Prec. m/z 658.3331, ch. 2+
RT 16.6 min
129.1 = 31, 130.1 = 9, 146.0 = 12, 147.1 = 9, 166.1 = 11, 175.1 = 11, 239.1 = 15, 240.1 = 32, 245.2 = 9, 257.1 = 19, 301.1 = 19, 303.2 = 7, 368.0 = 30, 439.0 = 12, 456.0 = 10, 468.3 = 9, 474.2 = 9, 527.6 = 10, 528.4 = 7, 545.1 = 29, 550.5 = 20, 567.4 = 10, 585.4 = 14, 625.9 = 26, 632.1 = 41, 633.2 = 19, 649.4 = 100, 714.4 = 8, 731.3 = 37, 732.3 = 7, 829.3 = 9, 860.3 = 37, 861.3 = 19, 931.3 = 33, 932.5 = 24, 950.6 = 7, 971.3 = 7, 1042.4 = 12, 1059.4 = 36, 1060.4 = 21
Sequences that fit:
#1 QQQAEVSAAVER [confident]
PTMs: none
Molecular formula: C53H90N18O21
From protein: BAT2 N-terminal domain-containing protein (XELAEV_18025442mg, A0A974HLV1)
Residues: 469-480
Observed mass: 1314.652 Da
Explained peaks:
129.1 = 31 unassigned, 130.1 = 9 unassigned, 146.0 = 12 unassigned, 147.1 = 9 unassigned, 166.1 = 11 unassigned, 175.1 = 11 y1, 239.1 = 15 b2-H2O, 240.1 = 32 unassigned, 245.2 = 9 unassigned, 257.1 = 19 b2, 301.1 = 19 unassigned, 303.2 = 7 unassigned, 368.0 = 30 b3-NH3, 439.0 = 12 b4-NH3, 456.0 = 10 b4, 468.3 = 9 unassigned, 474.2 = 9 y4, 527.6 = 10 unassigned, 528.4 = 7 unassigned, 545.1 = 29 y5, 550.5 = 20 unassigned, 567.4 = 10 unassigned, 585.4 = 14 unassigned, 625.9 = 26 unassigned, 632.1 = 41 y6, 633.2 = 19 y6 isotope, 649.4 = 100 parent-H2O 2+, 714.4 = 8 unassigned, 731.3 = 37 y7, 732.3 = 7 y7 isotope, 829.3 = 9 unassigned, 860.3 = 37 y8, 861.3 = 19 y8 isotope, 931.3 = 33 y9, 932.5 = 24 y9 isotope, 950.6 = 7 unassigned, 971.3 = 7 unassigned, 1042.4 = 12 y10-NH3, 1059.4 = 36 y10, 1060.4 = 21 y10 isotope

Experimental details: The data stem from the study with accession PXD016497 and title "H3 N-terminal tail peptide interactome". Species: Xenopus laevis. The peptides come from proteins digested with trypsin. MS2 spectra: HCD, acquired on Orbitrap Fusion. Fragment m/z values are accurate only to about 0.5.